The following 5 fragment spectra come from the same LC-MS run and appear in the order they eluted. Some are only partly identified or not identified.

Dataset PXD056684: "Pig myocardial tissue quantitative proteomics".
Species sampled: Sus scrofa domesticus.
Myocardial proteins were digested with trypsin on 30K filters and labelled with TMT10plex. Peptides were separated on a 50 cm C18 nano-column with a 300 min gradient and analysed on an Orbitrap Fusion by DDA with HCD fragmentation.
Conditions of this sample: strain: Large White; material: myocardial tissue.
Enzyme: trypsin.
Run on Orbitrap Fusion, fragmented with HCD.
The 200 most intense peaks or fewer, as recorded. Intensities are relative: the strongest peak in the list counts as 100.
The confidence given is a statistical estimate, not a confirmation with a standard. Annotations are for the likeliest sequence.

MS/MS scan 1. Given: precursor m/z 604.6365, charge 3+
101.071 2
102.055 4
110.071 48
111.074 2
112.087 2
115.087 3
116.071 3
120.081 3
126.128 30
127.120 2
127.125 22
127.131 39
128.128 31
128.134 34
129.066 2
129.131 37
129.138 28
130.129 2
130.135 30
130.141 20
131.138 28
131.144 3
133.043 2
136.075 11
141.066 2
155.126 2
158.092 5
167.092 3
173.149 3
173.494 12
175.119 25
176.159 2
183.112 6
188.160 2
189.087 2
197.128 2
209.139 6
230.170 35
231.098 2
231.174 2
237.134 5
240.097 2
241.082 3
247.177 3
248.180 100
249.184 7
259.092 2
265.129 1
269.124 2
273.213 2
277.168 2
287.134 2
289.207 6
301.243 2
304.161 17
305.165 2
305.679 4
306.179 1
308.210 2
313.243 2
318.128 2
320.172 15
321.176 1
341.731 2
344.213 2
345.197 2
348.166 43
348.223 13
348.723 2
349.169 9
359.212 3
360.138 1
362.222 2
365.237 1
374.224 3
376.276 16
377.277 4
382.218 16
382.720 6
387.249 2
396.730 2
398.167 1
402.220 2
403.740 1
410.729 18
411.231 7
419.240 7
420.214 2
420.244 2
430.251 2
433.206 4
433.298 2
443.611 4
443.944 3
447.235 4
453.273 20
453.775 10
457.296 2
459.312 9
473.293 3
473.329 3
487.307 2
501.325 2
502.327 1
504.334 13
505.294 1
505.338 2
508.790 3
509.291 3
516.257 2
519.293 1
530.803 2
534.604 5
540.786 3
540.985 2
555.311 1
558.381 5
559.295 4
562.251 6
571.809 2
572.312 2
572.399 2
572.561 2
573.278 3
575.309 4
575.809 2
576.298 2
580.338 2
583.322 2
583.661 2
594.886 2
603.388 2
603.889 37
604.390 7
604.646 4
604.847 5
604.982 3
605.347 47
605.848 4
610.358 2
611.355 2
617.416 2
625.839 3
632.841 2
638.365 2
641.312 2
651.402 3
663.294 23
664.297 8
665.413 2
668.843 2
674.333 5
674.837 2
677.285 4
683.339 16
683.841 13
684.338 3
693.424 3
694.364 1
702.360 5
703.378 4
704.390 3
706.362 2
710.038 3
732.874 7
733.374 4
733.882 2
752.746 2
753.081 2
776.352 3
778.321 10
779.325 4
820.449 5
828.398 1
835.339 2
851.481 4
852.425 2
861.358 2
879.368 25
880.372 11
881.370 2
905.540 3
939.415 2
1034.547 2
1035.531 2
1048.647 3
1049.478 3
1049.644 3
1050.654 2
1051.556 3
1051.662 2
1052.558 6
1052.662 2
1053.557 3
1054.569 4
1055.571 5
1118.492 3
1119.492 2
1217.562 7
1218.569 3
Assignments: none made
Likeliest peptide: unknown

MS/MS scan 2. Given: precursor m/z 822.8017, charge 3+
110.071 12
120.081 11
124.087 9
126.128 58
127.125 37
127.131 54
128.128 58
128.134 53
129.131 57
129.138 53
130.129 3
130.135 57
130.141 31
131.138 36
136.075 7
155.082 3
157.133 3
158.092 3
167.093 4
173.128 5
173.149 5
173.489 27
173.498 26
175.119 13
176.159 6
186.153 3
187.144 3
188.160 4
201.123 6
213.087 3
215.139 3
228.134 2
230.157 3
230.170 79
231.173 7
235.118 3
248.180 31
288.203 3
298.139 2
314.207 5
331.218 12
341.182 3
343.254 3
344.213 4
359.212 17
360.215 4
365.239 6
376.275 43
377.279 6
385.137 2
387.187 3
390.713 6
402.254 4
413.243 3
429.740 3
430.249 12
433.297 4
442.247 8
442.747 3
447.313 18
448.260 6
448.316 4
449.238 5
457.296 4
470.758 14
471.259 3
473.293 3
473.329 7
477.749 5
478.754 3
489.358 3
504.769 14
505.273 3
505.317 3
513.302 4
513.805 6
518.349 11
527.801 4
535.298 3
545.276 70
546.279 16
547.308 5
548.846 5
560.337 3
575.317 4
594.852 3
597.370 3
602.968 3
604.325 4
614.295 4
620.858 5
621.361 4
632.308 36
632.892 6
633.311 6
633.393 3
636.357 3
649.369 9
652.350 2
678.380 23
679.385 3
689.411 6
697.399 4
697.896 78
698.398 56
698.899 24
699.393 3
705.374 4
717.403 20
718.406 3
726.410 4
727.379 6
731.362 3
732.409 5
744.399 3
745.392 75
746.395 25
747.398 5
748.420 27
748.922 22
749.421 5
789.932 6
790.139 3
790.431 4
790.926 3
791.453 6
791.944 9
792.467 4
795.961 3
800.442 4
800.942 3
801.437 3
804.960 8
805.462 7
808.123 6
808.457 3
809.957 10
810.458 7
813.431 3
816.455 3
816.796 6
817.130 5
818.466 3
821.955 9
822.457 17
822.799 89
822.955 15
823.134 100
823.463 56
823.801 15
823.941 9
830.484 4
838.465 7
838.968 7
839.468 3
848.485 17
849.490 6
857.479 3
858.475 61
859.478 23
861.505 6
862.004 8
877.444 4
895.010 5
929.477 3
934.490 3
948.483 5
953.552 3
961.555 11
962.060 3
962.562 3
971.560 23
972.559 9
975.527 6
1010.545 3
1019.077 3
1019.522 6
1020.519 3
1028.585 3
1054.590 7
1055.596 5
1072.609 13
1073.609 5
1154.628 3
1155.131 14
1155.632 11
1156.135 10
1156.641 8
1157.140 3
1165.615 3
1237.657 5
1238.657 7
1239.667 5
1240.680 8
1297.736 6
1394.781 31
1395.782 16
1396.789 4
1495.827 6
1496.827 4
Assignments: none made
Likeliest peptide: not identified

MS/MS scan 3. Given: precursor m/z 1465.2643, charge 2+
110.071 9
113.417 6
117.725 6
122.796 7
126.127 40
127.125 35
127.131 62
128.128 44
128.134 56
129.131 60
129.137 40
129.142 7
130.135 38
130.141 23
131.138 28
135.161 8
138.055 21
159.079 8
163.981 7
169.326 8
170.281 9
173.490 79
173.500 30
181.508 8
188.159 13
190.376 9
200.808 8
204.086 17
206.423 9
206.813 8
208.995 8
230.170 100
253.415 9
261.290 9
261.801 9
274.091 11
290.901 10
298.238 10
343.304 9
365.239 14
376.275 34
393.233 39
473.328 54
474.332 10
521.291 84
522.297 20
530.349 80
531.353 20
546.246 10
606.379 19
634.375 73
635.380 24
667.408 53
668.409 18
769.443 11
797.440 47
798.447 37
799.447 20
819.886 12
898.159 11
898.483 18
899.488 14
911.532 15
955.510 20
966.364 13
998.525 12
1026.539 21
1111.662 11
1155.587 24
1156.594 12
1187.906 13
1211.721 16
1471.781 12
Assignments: 376.275 y1 +K(+229.16) | 473.328 y2 +P | 530.349 y3 +G | 667.408 y4 +H | 911.532 y6 +LM | 393.233 b1 +(+229.16)-Y | 521.291 b2 +Q | 634.375 b3 +L | 797.440 b4 +Y | 898.483 b5 +T | 955.510 b6 +G | 1026.539 b7 +A | 1155.587 b8 +E | 365.239 a1 | 606.379 a3 | 769.443 a4 | 110.071 imm. H | 230.170 tag ion | 126.127 reporter ion | 127.125 reporter ion | 127.131 reporter ion | 128.128 reporter ion | 128.134 reporter ion | 129.131 reporter ion | 129.137 reporter ion | 129.142 reporter ion | 130.135 reporter ion | 130.141 reporter ion | 131.138 reporter ion | 474.332 y2 13C | 522.297 b2 13C | 531.353 y3 13C | 635.380 b3 13C | 668.409 y4 13C | 798.447 b4 13C | 799.447 b4 13C2 | 899.488 b5 13C | 1156.594 b8 13C
Likeliest peptide: (+229.16)-YQLYTGAEPTTSEFTVLMHGPK(+229.16) isolated at M+1 99%

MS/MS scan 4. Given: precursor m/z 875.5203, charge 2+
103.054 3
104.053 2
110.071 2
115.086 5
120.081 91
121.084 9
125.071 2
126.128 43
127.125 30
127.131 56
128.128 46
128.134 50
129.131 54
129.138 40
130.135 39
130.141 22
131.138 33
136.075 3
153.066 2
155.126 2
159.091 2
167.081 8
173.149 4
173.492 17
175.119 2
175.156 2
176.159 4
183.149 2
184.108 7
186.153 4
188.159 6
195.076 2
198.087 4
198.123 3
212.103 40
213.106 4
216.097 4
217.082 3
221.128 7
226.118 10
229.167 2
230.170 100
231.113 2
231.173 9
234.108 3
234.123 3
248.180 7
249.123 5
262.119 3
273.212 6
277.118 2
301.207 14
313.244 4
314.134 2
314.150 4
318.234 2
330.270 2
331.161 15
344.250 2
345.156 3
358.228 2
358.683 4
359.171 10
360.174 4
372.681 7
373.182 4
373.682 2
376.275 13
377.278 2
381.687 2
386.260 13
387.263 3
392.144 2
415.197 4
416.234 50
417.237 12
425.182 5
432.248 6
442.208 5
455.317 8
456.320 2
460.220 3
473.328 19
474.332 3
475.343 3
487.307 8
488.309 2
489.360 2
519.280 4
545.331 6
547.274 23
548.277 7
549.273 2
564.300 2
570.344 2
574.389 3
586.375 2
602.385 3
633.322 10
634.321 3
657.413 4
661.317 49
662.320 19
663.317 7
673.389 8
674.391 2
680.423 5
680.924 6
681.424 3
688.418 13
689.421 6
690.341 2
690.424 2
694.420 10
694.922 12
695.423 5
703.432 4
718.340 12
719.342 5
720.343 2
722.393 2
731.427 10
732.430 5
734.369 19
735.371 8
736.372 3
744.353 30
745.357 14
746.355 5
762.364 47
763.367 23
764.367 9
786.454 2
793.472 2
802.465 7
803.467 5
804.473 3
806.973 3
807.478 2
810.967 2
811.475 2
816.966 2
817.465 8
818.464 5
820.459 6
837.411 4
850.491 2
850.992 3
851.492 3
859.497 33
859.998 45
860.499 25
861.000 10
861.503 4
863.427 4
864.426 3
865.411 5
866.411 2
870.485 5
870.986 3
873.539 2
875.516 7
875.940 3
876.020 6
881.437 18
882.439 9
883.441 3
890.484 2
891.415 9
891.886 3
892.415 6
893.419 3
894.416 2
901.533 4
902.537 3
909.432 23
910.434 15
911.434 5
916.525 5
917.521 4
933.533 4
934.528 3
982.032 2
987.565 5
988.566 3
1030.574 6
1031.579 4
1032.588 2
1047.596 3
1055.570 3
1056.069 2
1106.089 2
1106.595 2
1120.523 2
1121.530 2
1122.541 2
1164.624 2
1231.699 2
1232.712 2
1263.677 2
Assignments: 376.275 y1 +K(+229.16) | 473.328 y2 +P | 301.207 b1 +(+229.16)-A | 432.248 b2 +M | 545.331 b3 +L | 673.389 b4 +Q | 820.459 b5 +F | 1164.624 b9 | 455.317 y2-18 | 273.212 a1 | 875.516 parent^2+ | 104.053 imm. M | 120.081 imm. F | 230.170 tag ion | 126.128 reporter ion | 127.125 reporter ion | 127.131 reporter ion | 128.128 reporter ion | 128.134 reporter ion | 129.131 reporter ion | 129.138 reporter ion | 130.135 reporter ion | 130.141 reporter ion | 131.138 reporter ion | 121.084 imm. F 13C | 231.173 tag ion 13C | 377.278 y1 13C | 456.320 y2-18 13C | 474.332 y2 13C | 674.391 b4 13C | 876.020 parent^2+ 13C
Likeliest peptide: (+229.16)-AMLQFISSGLPK(+229.16) 75%

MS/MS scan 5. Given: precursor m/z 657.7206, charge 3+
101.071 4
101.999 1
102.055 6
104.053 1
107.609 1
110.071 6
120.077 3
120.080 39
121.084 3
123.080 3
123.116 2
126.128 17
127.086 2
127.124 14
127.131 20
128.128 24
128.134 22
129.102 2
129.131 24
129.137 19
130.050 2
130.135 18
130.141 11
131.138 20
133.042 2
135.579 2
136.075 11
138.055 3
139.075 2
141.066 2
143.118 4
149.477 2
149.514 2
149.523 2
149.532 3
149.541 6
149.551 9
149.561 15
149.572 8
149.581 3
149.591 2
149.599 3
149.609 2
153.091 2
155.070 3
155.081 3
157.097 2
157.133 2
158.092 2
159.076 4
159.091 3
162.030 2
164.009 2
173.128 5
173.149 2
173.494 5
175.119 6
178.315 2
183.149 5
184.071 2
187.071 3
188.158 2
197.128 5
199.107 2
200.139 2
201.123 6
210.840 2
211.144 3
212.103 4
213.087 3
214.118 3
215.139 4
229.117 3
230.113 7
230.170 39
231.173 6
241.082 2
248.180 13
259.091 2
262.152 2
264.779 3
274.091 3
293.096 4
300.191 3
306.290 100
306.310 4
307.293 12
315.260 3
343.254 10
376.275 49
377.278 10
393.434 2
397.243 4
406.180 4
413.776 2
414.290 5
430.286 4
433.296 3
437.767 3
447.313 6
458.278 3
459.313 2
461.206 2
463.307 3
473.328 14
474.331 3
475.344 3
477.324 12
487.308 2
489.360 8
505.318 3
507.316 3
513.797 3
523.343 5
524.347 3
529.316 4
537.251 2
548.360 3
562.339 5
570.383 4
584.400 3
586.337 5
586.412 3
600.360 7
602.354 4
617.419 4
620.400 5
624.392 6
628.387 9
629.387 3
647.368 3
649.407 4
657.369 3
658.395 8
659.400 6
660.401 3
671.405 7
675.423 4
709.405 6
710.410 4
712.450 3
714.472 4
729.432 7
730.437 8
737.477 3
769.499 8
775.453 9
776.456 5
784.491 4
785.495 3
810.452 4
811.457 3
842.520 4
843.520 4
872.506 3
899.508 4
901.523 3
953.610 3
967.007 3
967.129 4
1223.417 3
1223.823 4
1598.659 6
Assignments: 376.275 y1 +K(+229.16) | 477.324 y2 +T | 624.392 y3 +F | 737.477 y4 +L | 458.278 b2 +(+229.16)-EV | 529.316 b3 +A | 628.387 b4 +V | 775.453 b5 +F | 459.313 y2-18 | 430.286 a2 | 212.103 internal AAS-18 | 230.113 internal AAS | 102.055 imm. E | 120.080 imm. F | 230.170 tag ion | 126.128 reporter ion | 127.124 reporter ion | 127.131 reporter ion | 128.128 reporter ion | 128.134 reporter ion | 129.131 reporter ion | 129.137 reporter ion | 130.135 reporter ion | 130.141 reporter ion | 131.138 reporter ion | 121.084 imm. F 13C | 231.173 tag ion 13C | 377.278 y1 13C | 629.387 b4 13C | 776.456 b5 13C
Likeliest peptide: (+229.16)-EVAVFVAASELFTK(+229.16) isolated at M+2 99%